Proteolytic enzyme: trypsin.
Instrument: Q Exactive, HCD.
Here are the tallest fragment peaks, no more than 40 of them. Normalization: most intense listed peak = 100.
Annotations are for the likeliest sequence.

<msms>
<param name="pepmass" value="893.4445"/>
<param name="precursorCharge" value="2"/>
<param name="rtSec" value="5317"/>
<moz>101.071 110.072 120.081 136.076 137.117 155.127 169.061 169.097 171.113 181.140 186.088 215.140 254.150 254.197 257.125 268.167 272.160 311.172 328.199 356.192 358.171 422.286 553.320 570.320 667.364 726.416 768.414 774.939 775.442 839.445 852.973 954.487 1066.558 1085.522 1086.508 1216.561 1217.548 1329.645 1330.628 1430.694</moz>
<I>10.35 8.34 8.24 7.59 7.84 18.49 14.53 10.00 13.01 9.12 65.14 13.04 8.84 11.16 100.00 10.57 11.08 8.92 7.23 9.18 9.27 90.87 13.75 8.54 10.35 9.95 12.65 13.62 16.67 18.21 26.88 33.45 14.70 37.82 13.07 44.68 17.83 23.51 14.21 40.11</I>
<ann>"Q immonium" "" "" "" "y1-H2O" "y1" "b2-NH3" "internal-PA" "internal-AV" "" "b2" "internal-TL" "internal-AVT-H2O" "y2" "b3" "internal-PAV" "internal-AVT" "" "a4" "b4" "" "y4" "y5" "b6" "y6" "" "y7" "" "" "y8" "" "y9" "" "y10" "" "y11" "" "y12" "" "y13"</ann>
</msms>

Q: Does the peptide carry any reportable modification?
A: Yes, the following: a heavy SILAC label on K17.

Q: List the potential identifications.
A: GQAVTLMMDATNMPAVK(+8)
Confidence: near certain